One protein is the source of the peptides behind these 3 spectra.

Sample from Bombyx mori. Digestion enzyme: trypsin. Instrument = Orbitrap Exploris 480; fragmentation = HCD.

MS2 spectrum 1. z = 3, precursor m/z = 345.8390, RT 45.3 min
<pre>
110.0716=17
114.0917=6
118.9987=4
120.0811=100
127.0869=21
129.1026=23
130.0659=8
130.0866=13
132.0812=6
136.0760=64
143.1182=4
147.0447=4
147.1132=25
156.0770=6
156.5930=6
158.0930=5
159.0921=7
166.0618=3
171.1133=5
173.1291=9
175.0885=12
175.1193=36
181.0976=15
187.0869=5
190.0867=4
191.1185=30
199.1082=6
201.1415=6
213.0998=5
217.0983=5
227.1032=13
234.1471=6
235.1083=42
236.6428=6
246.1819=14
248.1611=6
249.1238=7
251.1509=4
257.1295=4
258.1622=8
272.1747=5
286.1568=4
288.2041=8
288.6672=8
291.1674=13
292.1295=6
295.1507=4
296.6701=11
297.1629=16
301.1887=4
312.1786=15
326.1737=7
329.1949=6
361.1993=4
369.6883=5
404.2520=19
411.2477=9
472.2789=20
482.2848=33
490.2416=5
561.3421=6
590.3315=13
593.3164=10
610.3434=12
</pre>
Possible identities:
1. DFYQAVHR | 0.99
Peak annotations: 110.0716 (immonium H) | 120.0811 (immonium F) | 136.0760 (immonium Y) | 143.1182 (internal-AV-CO) | 156.5930 (y2(2+)) | 158.0930 (y1-NH3) | 171.1133 (internal-AV) | 175.1193 (y1) | 235.1083 (a2) | 292.1295 (internal-YQ) | 295.1507 (y2-NH3) | 297.1629 (y5-NH3(2+)) | 312.1786 (y2) | 411.2477 (y3) | 482.2848 (y4) | 593.3164 (y5-NH3) | 610.3434 (y5)

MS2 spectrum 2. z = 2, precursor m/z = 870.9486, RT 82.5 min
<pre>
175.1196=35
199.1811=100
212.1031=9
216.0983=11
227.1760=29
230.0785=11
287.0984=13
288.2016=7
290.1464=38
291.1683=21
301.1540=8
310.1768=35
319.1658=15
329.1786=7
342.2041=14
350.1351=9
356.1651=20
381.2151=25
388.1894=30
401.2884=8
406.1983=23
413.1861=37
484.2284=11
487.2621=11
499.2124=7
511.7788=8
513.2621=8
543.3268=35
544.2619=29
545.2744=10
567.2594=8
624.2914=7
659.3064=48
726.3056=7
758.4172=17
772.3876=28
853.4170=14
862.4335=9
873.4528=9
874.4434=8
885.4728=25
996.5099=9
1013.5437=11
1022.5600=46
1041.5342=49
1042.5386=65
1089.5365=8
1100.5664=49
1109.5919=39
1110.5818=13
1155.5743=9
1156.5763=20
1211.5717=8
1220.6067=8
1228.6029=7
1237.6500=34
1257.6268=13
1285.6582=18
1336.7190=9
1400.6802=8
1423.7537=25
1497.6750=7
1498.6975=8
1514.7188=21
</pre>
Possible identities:
1. LIDNGQSQLIDYAYK | 0.99
Peak annotations: 199.1811 (a2) | 227.1760 (b2) | 287.0984 (internal-DNG) | 310.1768 (y2) | 342.2041 (b3) | 350.1351 (internal-DYA) | 381.2151 (y3) | 513.2621 (b5) | 659.3064 (y5) | 772.3876 (y6) | 862.4335 (precursor-NH3(2+)) | 885.4728 (y7) | 996.5099 (y8-NH3) | 1013.5437 (y8) | 1100.5664 (y9) | 1285.6582 (y11) | 1497.6750 (y13-NH3) | 1514.7188 (y13)

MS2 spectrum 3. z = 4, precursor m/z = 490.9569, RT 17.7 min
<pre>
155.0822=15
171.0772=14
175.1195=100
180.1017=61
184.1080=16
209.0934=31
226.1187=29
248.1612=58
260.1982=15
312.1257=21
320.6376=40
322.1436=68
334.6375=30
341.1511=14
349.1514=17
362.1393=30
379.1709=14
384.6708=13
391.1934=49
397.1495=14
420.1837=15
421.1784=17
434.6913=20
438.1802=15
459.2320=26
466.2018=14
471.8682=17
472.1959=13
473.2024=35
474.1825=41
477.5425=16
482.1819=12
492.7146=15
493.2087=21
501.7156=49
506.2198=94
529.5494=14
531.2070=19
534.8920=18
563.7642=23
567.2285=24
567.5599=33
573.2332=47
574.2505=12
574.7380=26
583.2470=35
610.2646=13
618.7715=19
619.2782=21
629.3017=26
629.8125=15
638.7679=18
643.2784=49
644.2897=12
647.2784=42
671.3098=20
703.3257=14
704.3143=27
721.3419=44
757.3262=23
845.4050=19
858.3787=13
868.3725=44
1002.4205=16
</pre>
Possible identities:
1. DKDGDHGAYGSTNHDTDR | 0.99
Peak annotations: 171.0772 (b3-H2O(2+)) | 175.1195 (y1) | 226.1187 (b2-H2O) | 322.1436 (y5(2+)) | 334.6375 (b6(2+)) | 341.1511 (b3-H2O) | 349.1514 (internal-GAYG) | 379.1709 (y6(2+)) | 391.1934 (y3) | 421.1784 (y7-NH3(2+)) | 473.2024 (y8(2+)) | 477.5425 (y13(3+)) | 492.7146 (y9-H2O(2+)) | 493.2087 (y9-NH3(2+)) | 501.7156 (y9(2+)) | 506.2198 (y4) | 531.2070 (b5) | 534.8920 (y15(3+)) | 573.2332 (y16(3+)) | 574.2505 (y10-H2O(2+)) | 574.7380 (y10-NH3(2+)) | 583.2470 (y10(2+)) | 618.7715 (y11(2+)) | 619.2782 (y11(2+) iso1) | 638.7679 (y12-NH3(2+)) | 643.2784 (y5) | 647.2784 (y12(2+)) | 757.3262 (y6) | 858.3787 (y7) | 1002.4205 (y9)

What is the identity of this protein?
Microvitellogenin-like (A0A8R1WPM9).

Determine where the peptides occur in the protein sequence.
DFYQAVHR (77-84), LIDNGQSQLIDYAYK (104-118), DKDGDHGAYGSTNHDTDR (215-232).

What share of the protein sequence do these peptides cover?
Sequence coverage is 14% (41 of 293 residues).